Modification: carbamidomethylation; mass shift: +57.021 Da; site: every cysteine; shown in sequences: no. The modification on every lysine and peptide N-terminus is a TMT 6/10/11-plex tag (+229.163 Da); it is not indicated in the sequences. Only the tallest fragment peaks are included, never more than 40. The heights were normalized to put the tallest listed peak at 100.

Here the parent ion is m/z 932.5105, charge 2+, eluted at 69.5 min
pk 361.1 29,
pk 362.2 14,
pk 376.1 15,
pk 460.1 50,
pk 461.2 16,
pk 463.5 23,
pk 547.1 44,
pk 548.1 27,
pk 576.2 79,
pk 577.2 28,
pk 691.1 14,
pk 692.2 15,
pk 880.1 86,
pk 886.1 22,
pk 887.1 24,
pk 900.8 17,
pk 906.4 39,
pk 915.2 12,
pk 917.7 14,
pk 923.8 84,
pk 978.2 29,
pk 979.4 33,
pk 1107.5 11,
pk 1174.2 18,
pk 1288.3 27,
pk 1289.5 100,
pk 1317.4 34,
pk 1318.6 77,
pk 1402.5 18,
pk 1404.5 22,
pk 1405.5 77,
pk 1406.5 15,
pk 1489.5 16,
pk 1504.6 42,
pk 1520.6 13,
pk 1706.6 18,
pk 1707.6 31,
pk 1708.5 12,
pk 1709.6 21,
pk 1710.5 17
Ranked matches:
1) MVSPIESAEDLSK (confident)
Calculated mass: 1863.0065 Da; Precursor error: -0.0 ppm; Intensity explained: 33%; Bonds covered: 8 of 12; Source protein: Glutamate receptor 2 (Gria2, P23819); Taxon: Mus musculus; Neutral mass: 1863.006 Da
Fragment ions: {"361.1": "b1", "376.1": "y1", "460.1": "b2", "461.2": "b2 isotope", "547.1": "b3", "576.2": "y3", "577.2": "y3 isotope", "691.1": "y4", "886.1": "b6", "978.2": "y7", "1107.5": "y8", "1288.3": "b10", "1317.4": "y10", "1404.5": "y11"}

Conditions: Species of origin: Mus musculus. Cleaved with trypsin. Fragmentation type: CID. Fragment m/z values are accurate only to about 0.5.